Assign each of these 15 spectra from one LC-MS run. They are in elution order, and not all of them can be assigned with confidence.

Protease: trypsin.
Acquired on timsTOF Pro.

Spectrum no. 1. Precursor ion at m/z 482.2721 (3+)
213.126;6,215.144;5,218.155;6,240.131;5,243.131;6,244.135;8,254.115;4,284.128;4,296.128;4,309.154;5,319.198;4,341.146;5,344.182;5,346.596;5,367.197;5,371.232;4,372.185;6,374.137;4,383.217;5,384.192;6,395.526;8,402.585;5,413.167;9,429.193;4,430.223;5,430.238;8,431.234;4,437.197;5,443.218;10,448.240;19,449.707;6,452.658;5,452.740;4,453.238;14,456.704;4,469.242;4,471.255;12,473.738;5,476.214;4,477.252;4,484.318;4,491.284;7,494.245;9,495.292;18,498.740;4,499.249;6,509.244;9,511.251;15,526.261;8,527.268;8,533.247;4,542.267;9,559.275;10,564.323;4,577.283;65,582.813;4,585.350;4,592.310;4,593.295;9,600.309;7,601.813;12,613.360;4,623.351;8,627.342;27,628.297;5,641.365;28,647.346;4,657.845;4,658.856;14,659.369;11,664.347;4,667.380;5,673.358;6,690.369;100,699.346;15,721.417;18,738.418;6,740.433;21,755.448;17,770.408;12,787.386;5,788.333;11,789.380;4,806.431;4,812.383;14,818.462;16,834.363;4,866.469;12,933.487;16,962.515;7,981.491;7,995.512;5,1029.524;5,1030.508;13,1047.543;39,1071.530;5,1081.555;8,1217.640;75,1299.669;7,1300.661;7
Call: none found

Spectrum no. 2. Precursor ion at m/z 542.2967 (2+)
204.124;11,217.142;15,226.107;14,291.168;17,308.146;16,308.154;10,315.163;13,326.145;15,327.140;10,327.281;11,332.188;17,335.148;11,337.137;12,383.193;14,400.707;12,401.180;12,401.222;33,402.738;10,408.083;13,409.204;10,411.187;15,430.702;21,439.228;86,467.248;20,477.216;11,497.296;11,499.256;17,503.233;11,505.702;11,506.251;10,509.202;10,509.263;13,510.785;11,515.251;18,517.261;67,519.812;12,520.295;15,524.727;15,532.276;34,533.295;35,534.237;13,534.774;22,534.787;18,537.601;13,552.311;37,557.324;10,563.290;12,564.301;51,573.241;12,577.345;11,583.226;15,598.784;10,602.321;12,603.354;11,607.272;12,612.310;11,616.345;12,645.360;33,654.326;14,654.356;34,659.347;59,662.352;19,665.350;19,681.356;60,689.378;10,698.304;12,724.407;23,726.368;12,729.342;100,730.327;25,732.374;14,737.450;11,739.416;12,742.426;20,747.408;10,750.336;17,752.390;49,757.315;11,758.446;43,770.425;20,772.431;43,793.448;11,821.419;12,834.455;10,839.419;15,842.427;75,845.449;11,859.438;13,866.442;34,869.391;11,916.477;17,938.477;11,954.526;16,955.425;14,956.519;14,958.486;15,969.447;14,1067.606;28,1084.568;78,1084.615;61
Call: QS(-h2o)QILEANAK (85%)
Explained intensity: 23% | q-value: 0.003
Peak labels:
m/z 439.228: b_4
m/z 681.356: b_6
m/z 752.390: b_7
m/z 758.446: y_7
m/z 552.311: b_5
m/z 533.295: precursor-H2O++
m/z 532.276: y_5
m/z 866.442: b_8
m/z 645.360: y_6
m/z 515.251: y_5-NH3
m/z 332.188: y_3
m/z 326.145: b_3
m/z 315.163: y_3-NH3
m/z 938.477: y_9-NH3

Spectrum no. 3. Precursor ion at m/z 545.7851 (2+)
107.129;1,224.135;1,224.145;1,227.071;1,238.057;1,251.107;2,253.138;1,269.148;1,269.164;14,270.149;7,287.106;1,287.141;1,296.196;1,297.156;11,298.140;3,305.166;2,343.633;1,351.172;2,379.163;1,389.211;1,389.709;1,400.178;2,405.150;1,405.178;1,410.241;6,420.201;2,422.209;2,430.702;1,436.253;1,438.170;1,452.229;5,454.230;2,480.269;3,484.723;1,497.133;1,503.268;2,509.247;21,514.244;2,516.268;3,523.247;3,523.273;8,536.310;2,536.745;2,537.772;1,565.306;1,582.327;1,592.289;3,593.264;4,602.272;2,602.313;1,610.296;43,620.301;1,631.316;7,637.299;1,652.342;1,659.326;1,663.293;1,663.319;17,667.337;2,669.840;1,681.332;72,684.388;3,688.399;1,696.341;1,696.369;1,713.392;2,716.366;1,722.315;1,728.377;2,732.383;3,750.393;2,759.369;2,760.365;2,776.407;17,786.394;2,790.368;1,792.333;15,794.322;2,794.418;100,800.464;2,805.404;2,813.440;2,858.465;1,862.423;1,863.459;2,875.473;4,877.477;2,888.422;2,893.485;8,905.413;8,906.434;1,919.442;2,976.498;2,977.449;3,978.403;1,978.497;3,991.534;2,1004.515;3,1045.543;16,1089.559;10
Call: NT(-h2o)VLATGGYGR (60%); or NT(-h2o)VIATGGYGR (30%)
These differ only by I and L, which have the same mass.
Peak labels for the leading candidate:
m/z 794.418: y_8
m/z 681.332: y_7
m/z 610.296: y_6
m/z 509.247: y_5
m/z 663.319: y_7-H2O
m/z 776.407: y_8-H2O
m/z 269.164: a_3
m/z 297.156: b_3
m/z 893.485: y_9
m/z 410.241: b_4
m/z 452.229: y_4
m/z 875.473: y_9-H2O
m/z 593.264: y_6-NH3
m/z 592.289: y_6-H2O
m/z 379.163: internal TGGY
m/z 582.327: b_6
m/z 296.196: internal T(-h2o)VL
m/z 696.369: b_8

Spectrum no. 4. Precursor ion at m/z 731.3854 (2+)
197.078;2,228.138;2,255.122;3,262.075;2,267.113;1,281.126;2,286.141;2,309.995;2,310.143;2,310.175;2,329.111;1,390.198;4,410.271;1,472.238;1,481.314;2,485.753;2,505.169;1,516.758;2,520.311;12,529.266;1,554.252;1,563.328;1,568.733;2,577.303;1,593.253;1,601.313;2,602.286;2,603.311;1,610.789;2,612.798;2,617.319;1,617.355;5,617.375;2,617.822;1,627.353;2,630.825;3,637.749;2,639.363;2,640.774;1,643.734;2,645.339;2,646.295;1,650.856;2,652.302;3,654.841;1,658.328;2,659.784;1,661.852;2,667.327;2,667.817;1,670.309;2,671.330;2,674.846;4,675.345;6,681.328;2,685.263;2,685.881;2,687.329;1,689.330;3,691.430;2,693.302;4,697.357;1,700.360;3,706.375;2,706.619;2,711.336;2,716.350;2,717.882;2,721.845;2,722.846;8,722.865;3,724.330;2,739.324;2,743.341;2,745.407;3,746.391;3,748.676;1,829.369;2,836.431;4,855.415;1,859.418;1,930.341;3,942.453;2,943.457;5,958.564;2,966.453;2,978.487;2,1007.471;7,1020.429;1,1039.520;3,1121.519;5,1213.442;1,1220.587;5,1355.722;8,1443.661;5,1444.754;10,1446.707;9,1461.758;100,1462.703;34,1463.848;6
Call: not identified

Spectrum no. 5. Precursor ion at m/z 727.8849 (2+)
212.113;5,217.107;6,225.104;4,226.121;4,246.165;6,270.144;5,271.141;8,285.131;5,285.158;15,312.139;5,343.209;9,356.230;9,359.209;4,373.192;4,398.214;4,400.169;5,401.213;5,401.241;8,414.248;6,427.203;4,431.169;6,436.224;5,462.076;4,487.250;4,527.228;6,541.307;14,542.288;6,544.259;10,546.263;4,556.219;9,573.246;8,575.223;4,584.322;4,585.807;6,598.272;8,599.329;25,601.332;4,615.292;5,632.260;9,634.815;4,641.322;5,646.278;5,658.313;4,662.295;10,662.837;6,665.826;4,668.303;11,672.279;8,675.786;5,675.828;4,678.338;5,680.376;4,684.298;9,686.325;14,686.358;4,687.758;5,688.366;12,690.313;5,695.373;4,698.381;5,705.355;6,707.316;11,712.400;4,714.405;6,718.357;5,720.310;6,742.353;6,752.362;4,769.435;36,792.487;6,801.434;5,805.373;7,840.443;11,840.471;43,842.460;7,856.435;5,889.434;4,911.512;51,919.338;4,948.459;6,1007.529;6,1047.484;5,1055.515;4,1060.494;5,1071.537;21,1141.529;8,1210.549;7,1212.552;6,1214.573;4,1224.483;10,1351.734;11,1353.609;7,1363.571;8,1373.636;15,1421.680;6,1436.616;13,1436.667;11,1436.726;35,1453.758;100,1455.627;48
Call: IGNVC(cam)AAGLGQAPAR (99%)
Explained intensity: 30% | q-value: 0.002 | Cleavage: one end was not made by the enzyme
Peak labels:
m/z 911.512: y_10
m/z 840.471: y_9
m/z 769.435: y_8
m/z 599.329: y_6
m/z 1071.537: y_11
m/z 285.158: b_3
m/z 686.325: b_7
m/z 544.259: b_5
m/z 343.209: y_3
m/z 598.272: b_6-NH3
m/z 271.141: internal GNV
m/z 585.807: y_12++
m/z 414.248: y_4
m/z 662.837: y_14-NH3++
m/z 527.228: b_5-NH3
m/z 431.169: internal GNVC(cam)
m/z 856.435: b_9
m/z 615.292: b_6
m/z 712.400: y_7

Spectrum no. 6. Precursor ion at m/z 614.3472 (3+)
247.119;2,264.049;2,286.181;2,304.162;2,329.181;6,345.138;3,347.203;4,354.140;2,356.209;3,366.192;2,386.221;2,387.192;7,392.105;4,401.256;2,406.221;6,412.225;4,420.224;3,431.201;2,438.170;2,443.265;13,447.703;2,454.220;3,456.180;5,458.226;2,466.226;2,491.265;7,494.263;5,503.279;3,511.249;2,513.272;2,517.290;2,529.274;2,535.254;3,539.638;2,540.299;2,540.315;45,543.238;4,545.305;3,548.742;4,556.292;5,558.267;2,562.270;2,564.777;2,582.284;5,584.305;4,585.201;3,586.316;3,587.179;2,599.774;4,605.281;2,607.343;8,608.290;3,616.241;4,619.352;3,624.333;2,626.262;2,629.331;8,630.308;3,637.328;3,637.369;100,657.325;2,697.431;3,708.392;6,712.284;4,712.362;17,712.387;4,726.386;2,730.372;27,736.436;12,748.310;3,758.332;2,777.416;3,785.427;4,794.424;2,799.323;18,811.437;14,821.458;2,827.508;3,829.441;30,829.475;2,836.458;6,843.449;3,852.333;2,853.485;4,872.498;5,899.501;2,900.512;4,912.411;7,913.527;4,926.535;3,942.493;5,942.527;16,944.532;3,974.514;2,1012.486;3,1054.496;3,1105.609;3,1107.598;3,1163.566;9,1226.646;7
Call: KATGAE(me)ASVIYVPPPGAAK (25%); or K(me)ATGAEASVIYVPPPGAAK (5%)
Same sequence; the site is what is uncertain.
Peak labels for the leading candidate:
m/z 637.369: y_7
m/z 540.315: y_6
m/z 829.441: b_9
m/z 730.372: b_8
m/z 712.362: b_8-H2O
m/z 942.527: b_10
m/z 811.437: b_9-H2O
m/z 443.265: y_5
m/z 736.436: y_8
m/z 491.265: internal PPPGAA
m/z 329.181: y_4-NH3
m/z 406.221: b_9-H2O++
m/z 412.225: b_5-NH3
m/z 420.224: internal PPPGA
m/z 899.501: y_9
m/z 821.458: y_17++

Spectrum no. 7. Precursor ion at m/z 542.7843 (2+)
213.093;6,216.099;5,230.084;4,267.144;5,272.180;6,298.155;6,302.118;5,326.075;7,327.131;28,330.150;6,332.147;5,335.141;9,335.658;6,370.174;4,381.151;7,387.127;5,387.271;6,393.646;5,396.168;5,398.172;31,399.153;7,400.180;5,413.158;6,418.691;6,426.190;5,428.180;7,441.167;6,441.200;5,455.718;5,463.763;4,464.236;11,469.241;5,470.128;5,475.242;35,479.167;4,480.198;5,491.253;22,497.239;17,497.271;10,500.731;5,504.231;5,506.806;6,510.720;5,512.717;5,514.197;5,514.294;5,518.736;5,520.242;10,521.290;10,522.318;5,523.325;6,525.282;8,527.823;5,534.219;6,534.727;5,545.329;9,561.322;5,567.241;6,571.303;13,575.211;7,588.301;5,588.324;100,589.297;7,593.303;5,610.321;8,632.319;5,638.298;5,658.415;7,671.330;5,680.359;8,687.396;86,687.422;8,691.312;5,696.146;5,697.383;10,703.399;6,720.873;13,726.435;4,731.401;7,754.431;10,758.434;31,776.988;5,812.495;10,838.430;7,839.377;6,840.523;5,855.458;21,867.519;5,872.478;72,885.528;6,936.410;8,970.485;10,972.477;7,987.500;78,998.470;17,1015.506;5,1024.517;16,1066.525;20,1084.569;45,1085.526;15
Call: PDNAVIWNR (99%)
Explained intensity: 47% | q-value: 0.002 | Cleavage: one end was not made by the enzyme
Peak labels:
m/z 588.324: y_4
m/z 687.396: y_5
m/z 987.500: y_8
m/z 872.478: y_7
m/z 475.242: y_3
m/z 398.172: b_4
m/z 758.434: y_6
m/z 327.131: b_3
m/z 855.458: y_7-NH3
m/z 497.239: b_5
m/z 571.303: y_4-NH3
m/z 970.485: y_8-NH3
m/z 610.321: b_6
m/z 593.303: b_6-NH3
m/z 469.241: a_5
m/z 370.174: a_4

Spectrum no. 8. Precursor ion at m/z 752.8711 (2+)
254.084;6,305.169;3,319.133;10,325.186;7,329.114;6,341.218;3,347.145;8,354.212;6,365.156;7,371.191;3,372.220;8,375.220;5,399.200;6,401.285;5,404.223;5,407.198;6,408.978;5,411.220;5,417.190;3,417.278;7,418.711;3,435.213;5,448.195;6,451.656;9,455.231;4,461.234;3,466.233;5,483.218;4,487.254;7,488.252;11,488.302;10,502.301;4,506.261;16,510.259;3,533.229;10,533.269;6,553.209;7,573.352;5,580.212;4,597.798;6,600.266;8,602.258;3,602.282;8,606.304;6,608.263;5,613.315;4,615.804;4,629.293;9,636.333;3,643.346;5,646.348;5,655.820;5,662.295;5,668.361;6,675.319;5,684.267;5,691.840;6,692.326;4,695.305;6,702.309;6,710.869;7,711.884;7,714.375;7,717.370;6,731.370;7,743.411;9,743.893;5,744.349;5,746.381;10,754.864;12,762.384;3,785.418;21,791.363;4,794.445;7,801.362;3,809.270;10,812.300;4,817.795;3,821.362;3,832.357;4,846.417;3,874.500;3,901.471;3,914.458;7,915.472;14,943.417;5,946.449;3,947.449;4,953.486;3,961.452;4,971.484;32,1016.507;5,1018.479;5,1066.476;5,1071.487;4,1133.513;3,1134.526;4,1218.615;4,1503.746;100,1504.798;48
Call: AN(deam)TFVGEAAGVDPQK (90%)
Explained intensity: 16% | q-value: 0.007
Peak labels:
m/z 971.484: y_10
m/z 785.418: y_8
m/z 372.220: y_3
m/z 714.375: y_7
m/z 487.254: y_4
m/z 914.458: y_9
m/z 354.212: y_3-H2O
m/z 702.309: b_7-H2O
m/z 643.346: y_6
m/z 744.349: precursor-NH3++
m/z 1018.479: b_11
m/z 791.363: b_8
m/z 953.486: y_10-H2O
m/z 1133.513: b_12

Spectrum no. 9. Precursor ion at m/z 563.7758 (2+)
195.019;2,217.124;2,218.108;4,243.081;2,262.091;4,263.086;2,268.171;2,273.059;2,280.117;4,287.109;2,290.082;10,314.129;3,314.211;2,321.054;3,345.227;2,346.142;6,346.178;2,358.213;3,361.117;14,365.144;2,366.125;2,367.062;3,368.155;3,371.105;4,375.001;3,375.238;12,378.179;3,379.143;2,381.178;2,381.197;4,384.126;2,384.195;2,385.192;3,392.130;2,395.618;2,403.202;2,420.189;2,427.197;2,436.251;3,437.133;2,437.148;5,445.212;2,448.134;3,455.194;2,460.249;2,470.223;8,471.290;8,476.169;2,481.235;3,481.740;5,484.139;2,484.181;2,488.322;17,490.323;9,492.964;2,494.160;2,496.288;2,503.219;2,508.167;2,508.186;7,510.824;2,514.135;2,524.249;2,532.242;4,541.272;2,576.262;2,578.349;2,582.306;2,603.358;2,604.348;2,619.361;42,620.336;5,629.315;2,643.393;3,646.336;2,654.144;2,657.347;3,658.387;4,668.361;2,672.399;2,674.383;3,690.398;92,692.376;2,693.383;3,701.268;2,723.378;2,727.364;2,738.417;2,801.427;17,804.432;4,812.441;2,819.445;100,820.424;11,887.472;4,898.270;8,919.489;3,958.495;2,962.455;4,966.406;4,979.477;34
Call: no reliable match

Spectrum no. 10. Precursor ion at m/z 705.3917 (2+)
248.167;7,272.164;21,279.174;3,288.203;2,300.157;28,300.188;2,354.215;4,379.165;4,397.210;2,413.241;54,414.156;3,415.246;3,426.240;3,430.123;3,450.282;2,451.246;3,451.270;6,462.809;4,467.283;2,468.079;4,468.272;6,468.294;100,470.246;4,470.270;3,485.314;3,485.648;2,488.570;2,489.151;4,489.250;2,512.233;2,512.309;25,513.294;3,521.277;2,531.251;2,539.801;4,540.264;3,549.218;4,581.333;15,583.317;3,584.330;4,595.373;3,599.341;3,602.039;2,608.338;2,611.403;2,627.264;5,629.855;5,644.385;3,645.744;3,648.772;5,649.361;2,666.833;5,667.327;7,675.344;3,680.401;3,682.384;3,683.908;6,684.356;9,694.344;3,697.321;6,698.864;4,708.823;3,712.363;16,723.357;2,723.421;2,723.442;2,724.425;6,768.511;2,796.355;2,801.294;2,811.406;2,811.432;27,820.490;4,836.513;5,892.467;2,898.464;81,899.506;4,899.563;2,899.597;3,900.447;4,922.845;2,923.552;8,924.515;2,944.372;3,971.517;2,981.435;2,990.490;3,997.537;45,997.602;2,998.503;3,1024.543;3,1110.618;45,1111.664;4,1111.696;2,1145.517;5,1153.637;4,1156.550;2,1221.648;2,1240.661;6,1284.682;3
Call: (cam)-IEIVSVEDPPVR (70%)
Peak labels:
m/z 468.294: y_4
m/z 898.464: y_8
m/z 413.241: b_3
m/z 997.537: y_9
m/z 1110.618: y_10
m/z 300.157: b_2
m/z 811.432: y_7
m/z 512.309: b_4
m/z 272.164: a_2
m/z 712.363: y_6
m/z 581.333: b_5-H2O
m/z 451.270: y_4-NH3
m/z 354.215: y_3-NH3
m/z 599.341: b_5
m/z 680.401: b_6-H2O
m/z 583.317: y_5
m/z 450.282: y_4-H2O
m/z 1221.648: y_11-H2O
m/z 397.210: y_7-H2O++

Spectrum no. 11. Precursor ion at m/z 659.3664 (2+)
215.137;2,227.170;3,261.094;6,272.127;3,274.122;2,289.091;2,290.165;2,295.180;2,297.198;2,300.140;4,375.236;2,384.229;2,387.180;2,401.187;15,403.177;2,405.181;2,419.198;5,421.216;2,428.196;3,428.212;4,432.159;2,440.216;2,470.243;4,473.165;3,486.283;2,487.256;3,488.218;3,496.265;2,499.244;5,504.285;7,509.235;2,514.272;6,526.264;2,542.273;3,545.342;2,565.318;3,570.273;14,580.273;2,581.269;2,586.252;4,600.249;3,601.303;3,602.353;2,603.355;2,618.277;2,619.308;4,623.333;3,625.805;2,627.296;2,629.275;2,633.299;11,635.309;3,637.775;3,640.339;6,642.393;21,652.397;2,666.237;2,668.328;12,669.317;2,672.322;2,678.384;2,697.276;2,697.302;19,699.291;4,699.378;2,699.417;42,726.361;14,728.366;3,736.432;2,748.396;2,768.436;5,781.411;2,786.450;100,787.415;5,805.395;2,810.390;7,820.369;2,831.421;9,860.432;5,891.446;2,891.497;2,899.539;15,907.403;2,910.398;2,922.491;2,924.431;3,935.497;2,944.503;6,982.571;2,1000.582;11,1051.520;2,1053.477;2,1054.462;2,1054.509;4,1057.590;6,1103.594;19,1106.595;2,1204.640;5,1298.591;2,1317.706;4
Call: LTCTISGPGITVR (99%)
Explained intensity: 48%
Peak labels:
m/z 786.450: y_8
m/z 699.417: y_7
m/z 642.393: y_6
m/z 1103.594: y_11
m/z 899.539: y_9
m/z 401.187: b_4-H2O
m/z 1000.582: y_10
m/z 514.272: b_5-H2O
m/z 768.436: y_8-H2O
m/z 1204.640: y_12
m/z 419.198: b_4
m/z 300.140: b_3-H2O
m/z 619.308: b_6
m/z 601.303: b_6-H2O
m/z 375.236: y_3
m/z 405.181: internal CTIS
m/z 982.571: y_10-H2O
m/z 545.342: y_5
m/z 215.137: b_2

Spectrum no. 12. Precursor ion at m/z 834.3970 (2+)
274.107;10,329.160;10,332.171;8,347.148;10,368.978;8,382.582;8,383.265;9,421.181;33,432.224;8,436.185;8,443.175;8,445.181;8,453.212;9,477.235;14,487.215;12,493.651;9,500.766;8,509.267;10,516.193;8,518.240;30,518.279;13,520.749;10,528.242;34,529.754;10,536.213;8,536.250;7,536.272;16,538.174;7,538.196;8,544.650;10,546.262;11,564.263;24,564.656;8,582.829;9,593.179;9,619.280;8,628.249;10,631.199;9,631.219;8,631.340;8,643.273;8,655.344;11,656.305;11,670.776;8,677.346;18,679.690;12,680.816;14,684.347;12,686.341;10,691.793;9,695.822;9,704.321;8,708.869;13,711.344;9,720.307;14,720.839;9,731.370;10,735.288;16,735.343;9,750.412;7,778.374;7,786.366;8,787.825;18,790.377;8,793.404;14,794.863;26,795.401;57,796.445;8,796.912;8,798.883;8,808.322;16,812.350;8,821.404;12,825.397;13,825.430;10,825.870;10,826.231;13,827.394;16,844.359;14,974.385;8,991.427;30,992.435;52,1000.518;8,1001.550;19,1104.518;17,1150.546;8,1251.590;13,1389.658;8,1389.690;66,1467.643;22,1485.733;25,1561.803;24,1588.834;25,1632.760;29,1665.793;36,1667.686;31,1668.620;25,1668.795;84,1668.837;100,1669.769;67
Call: EVSTFIFQE(-h2o)SPNC(cam)K (20%); or EVSTFIFQES(-h2o)PNC(cam)K (20%)
Same sequence; the site is what is uncertain.
Peak labels for the leading candidate:
m/z 421.181: y_3
m/z 518.240: y_4
m/z 991.427: y_8
m/z 564.263: b_5
m/z 677.346: b_6
m/z 1104.518: y_9
m/z 536.272: a_5
m/z 844.359: y_7
m/z 825.397: precursor-H2O++
m/z 1251.590: y_10
m/z 487.215: y_8-H2O++
m/z 546.262: b_5-H2O
m/z 825.870: precursor-NH3++
m/z 974.385: y_8-NH3
m/z 1150.546: b_10

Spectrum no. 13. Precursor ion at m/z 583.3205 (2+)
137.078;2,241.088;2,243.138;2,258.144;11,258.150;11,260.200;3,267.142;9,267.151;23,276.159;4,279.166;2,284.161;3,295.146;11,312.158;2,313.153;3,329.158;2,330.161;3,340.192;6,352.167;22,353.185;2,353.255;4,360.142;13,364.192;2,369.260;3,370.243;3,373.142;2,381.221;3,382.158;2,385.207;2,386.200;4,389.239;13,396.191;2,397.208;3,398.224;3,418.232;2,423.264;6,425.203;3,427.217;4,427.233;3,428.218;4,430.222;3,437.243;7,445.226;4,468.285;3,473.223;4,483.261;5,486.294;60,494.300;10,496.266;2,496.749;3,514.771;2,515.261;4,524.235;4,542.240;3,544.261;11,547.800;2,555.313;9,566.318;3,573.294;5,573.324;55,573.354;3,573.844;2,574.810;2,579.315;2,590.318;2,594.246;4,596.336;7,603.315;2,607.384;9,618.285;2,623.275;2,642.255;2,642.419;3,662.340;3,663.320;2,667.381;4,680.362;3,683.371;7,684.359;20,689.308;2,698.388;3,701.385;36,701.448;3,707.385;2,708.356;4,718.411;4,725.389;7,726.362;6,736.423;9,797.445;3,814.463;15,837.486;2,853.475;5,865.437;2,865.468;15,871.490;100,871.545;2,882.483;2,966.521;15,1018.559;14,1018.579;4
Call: unknown

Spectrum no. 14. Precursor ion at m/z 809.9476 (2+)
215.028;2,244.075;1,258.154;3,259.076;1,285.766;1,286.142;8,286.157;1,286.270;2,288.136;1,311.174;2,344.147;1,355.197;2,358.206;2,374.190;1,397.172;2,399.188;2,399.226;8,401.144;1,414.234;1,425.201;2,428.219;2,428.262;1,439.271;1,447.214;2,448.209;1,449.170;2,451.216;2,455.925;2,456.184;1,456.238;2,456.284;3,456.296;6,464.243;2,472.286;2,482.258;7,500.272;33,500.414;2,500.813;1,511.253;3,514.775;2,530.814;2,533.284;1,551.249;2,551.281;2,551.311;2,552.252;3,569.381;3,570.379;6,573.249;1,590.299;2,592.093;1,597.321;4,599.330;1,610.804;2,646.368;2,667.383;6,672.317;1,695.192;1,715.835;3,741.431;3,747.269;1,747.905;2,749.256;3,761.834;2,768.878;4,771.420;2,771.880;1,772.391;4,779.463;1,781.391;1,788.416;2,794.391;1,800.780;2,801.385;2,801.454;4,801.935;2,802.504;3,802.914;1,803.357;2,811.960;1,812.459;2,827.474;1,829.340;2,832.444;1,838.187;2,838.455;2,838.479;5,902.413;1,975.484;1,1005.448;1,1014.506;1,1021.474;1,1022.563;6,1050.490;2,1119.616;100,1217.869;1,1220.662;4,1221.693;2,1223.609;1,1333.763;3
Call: (cam)-VELTPPSPGDIPAIR (60%); or VE(cam)LTPPSPGDIPAIR (15%)
Same sequence; the site is what is uncertain.
Peak labels for the leading candidate:
m/z 1119.616: y_11
m/z 500.272: b_4
m/z 286.142: b_2
m/z 399.226: b_3
m/z 482.258: b_4-H2O
m/z 456.296: y_4
m/z 667.383: y_13++
m/z 1022.563: y_10
m/z 838.479: y_8
m/z 1220.662: y_12
m/z 597.321: b_5
m/z 569.381: y_5
m/z 741.431: y_7
m/z 1333.763: y_13
m/z 551.281: internal PGDIPA
m/z 551.249: internal PPSPGD
m/z 551.311: y_11-H2O++
m/z 1050.490: b_10
m/z 439.271: y_4-NH3

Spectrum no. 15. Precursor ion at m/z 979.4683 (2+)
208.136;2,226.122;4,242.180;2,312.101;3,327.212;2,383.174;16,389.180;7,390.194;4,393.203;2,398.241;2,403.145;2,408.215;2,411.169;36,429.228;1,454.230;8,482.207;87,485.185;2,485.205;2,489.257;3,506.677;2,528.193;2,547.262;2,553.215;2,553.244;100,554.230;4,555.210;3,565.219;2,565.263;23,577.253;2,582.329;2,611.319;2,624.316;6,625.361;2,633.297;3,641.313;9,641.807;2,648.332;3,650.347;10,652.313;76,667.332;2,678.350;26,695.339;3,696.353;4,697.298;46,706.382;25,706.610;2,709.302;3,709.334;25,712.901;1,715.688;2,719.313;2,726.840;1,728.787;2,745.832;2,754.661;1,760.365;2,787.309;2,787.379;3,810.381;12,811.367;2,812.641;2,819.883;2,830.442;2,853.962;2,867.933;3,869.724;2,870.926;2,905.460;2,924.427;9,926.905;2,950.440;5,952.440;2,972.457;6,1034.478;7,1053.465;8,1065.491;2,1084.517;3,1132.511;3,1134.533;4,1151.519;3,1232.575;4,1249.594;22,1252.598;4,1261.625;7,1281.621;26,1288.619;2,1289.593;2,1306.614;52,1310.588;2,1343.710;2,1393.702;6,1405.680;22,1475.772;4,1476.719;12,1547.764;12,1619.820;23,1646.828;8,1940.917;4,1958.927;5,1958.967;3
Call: C(pyrocam)PAVAAVGPVENLPDYM(ox)R (70%)
Peak labels:
m/z 553.244: b_6
m/z 482.207: b_5
m/z 652.313: b_7
m/z 1306.614: y_11
m/z 697.298: y_5
m/z 411.169: b_4
m/z 709.334: b_8
m/z 1249.594: y_10
m/z 1405.680: y_12
m/z 383.174: a_4
m/z 810.381: y_6
m/z 1547.764: y_14
m/z 1476.719: y_13
m/z 650.347: internal PVENLP
m/z 924.427: y_7
m/z 454.230: internal ENLP
m/z 1646.828: y_15
m/z 1053.465: y_8
m/z 1261.625: b_13
m/z 624.316: a_7
m/z 1134.533: y_9-H2O
m/z 1232.575: y_10-NH3
m/z 312.101: b_3
m/z 633.297: y_5-CH4SO
m/z 1289.593: y_11-NH3
m/z 905.460: b_10